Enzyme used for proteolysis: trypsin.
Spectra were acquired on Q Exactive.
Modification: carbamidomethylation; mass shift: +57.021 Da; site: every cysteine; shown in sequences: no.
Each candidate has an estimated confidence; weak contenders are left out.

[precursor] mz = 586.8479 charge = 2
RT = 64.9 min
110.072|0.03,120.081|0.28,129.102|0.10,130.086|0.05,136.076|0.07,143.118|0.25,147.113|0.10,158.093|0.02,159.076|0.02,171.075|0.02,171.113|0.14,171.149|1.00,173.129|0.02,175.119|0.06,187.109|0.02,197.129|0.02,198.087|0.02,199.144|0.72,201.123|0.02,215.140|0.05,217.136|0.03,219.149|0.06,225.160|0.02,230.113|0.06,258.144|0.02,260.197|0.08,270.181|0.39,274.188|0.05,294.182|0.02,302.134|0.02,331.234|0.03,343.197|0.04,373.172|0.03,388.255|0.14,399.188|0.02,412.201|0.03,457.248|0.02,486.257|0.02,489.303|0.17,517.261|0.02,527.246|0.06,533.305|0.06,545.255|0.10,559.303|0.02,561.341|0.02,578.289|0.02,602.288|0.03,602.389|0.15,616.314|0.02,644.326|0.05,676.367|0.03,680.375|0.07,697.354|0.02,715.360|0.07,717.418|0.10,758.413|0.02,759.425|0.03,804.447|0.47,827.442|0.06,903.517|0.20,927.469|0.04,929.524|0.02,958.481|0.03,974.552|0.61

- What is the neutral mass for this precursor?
  Result 1171.681 Da; calc: (m/z − 1.00728) × 2.

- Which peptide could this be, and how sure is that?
  1. VVAVSDITGAIK	99%

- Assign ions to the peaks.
  129.102 is y1-H2O+, 130.086 is y1-NH3+, 143.118 is internal VA-CO, 147.113 is y1+, 159.076 is internal TG, 171.113 is internal VA, 171.149 is a2+, 187.109 is internal VS, 197.129 is internal IT-H2O, 199.144 is b2+, 215.140 is internal IT, 230.113 is internal TGA, 258.144 is internal AVS, 260.197 is y2+, 270.181 is b3+, 302.134 is internal VSD, 331.234 is y3+, 343.197 is internal ITGA, 373.172 is internal AVSD, 388.255 is y4+, 489.303 is y5+, 602.389 is y6+, 717.418 is y7+, 804.447 is y8+, 903.517 is y9+, 974.552 is y10+

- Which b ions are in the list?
  b2 and b3.

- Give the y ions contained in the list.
  y1, y2, y3, y4, y5, y6, y7, y8, y9 and y10.

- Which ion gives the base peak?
  The identity of the m/z 171.149 peak is a2+: the first 2 residues (VV), charge 1+, minus CO.

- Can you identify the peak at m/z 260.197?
  The ion observed at m/z 260.197 is y2+. It represents the last 2 residues (IK), charge 1+.